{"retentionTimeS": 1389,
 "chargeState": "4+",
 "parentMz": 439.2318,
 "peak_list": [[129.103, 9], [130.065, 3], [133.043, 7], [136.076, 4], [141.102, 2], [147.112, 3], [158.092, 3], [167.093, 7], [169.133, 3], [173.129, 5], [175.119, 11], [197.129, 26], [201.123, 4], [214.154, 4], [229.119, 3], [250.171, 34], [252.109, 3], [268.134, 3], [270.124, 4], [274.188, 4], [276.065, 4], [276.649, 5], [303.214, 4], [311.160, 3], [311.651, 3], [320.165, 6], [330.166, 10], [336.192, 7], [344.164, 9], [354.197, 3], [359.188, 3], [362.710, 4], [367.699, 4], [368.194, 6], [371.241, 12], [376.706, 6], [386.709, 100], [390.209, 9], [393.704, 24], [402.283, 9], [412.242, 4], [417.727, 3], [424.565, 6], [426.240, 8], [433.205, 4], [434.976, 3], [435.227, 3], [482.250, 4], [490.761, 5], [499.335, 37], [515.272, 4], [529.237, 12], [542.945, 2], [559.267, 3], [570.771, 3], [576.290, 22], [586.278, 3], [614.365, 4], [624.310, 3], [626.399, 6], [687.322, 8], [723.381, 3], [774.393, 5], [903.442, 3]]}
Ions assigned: 129.103 y1-18, 133.043 imm C(cam), 147.112 y1, 250.171 y4^2+, 268.134 b5-17^2+, 276.649 b5^2+, 303.214 y2, 311.160 b6-18^2+, 311.651 b6-17^2+, 320.165 b6^2+, 367.699 b7-18^2+, 368.194 b7-17^2+, 376.706 b7^2+, 402.283 y3, 417.727 b8-17^2+, 426.240 b8^2+, 434.976 p-17^4+, 435.227 p-17^4+ 13C, 482.250 b9-17^2+, 490.761 b9^2+, 499.335 y4, 614.365 y5, 774.393 y6, 903.442 y7
Call: KASAH(cam)SIVEC(cam)DPVRK
How sure: 0.50
Other contenders: (cam)-KASAHSIVEC(cam)DPVRK (prob. 0.15); K(cam)ASAHSIVEC(cam)DPVRK (prob. 0.05)
Measured neutral mass: 1752.898 Da

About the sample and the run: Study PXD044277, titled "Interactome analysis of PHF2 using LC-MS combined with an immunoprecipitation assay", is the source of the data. Sample origin: Homo sapiens. Sample details: strain: HepG2; material: cells; genotype: overexpression of Flag/SBP-tagged PHF2; extract: anti-Flag affinity pull-down; treatment: bait: Flag/SBP-PHF2. Digestion was done with trypsin. Acquired on Q Exactive with HCD.